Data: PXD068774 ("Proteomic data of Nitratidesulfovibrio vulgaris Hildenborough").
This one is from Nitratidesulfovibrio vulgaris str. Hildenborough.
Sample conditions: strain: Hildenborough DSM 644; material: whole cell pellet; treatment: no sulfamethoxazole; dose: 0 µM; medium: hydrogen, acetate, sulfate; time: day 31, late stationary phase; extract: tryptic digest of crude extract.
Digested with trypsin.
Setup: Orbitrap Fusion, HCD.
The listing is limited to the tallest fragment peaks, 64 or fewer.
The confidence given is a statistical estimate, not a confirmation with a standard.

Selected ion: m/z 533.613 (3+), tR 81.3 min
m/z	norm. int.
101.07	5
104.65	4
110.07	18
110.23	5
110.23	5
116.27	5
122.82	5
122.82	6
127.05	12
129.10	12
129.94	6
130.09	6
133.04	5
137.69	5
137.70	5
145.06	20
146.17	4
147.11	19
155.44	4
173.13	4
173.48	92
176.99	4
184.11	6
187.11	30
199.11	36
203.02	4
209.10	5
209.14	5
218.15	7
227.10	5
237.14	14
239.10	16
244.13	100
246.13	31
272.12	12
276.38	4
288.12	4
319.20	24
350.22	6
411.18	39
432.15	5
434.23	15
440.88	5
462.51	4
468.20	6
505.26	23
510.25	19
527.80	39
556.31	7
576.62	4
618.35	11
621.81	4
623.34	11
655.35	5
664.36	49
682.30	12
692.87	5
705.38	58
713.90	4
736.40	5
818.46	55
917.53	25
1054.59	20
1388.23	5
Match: (cam)-DVC(cam)IHVISLADTAK (75%); D(cam)VC(cam)IHVISLADTAK (10%)
Organism: Nitratidesulfovibrio vulgaris
Assigned peaks, taking the likeliest candidate: a2 244.13 | y7 705.38 | y8 818.46 | y12^2 664.36 | y10^2 527.80 | internal C(cam)IH 411.18 | y9 917.53 | y3 319.20 | y5 505.26 | y10 1054.59 | a1 145.06 | y1 147.11 | internal VC(cam)IH 510.25 | imm. H 110.07 | y4 434.23 | internal HV 237.14 | y1-18 129.10 | b2 272.12 | b5 682.30 | y6 618.35 | y2 218.15 | y1-17 130.09 | internal IHV 350.22 | y4-17^2 209.10 | internal HV-28 209.14 | b3 432.15 | y12-18^2 655.35 | imm. C(cam) 133.04 | internal ADT 288.12 | y13^2 713.90